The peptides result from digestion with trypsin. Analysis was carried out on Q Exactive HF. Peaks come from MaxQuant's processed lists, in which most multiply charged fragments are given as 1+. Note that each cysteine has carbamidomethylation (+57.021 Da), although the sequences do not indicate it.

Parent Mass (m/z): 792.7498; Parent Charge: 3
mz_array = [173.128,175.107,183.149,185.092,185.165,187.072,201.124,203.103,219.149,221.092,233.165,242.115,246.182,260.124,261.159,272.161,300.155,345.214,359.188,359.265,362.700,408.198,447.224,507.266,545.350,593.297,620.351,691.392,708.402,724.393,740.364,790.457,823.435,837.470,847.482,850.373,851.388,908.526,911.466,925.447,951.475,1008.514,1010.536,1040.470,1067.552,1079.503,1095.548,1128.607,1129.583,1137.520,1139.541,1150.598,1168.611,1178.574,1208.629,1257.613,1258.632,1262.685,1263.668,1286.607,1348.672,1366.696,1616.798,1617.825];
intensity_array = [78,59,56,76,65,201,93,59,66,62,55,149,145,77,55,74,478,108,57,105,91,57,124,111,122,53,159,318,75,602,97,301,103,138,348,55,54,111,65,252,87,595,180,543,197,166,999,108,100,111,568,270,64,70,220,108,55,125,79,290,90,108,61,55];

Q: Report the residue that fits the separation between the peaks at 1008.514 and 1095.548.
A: Subtraction gives 87.034, which matches the residue mass of serine (S) (87.032).

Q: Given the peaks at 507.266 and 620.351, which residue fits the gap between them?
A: The spacing of 113.085 matches leucine or isoleucine (L/I), whose residue mass is 113.084.

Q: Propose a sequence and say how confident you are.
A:
  VNHGVLAVGYGTLSGQDYWLVK (confidence 0.99)

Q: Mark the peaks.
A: 173.128 int LS-CO, 201.124 int LS, 221.092 int GY, 246.182 y2, 272.161 int GTL, 359.265 y3, 408.198 b4, 507.266 b5, 545.350 y4, 620.351 b6, 691.392 b7, 708.402 y5, 790.457 b8, 823.435 y6, 847.482 b9, 1008.514 y8, 1010.536 b10, 1067.552 b11, 1095.548 y9, 1150.598 b12-H2O, 1168.611 b12, 1208.629 y10, 1263.668 b13-H2O, 1348.672 y12-H2O, 1366.696 y12